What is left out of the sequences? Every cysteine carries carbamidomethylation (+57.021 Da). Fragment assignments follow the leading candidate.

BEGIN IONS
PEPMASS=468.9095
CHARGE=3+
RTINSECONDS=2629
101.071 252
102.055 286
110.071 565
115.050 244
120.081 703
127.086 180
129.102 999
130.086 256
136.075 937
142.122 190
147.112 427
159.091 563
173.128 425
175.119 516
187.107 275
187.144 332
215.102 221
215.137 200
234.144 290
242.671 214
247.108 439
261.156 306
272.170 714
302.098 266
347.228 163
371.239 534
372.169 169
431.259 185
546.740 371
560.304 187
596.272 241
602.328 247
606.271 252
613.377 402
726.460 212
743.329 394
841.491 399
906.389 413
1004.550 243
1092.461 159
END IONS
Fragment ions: 175.119 y1 +R; 272.170 y2 +P; 371.239 y3 +V; 613.377 y4 +K(gg); 726.460 y5 +L; 841.491 y6 +D; 1004.550 y7 +Y; 215.102 b2 +VD; 187.107 a2; 302.098 DGE internal; 102.055 immonium E; 136.075 immonium Y
Best match: VDGEYDLK(gg)VPR [99%]
Monoisotopic mass: 1403.7045 Da | Precursor error: +1.5 ppm | Bonds covered: 8 of 10 | Protein's organism: Mus musculus | Order not shown by the fragments: V1-D2, G3-E4

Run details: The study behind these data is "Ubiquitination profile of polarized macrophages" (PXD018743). In terms of species, the sample is from Mus musculus. The study profiles protein ubiquitination in mouse macrophages polarized by different stimuli. Macrophages treated with PBS (control), LPS (pro-inflammatory) or IL-4 (alternative stimulation) were subjected to ubiquitin-remnant (K-ε-GG) peptide enrichment and label-free LC-MS/MS, one run per condition. Experimental condition: material: macrophages; treatment: interleukin-4; extract: K-ε-GG ubiquitin remnant peptide enrichment. The proteins had been digested by trypsin. Setup: Q Exactive, HCD.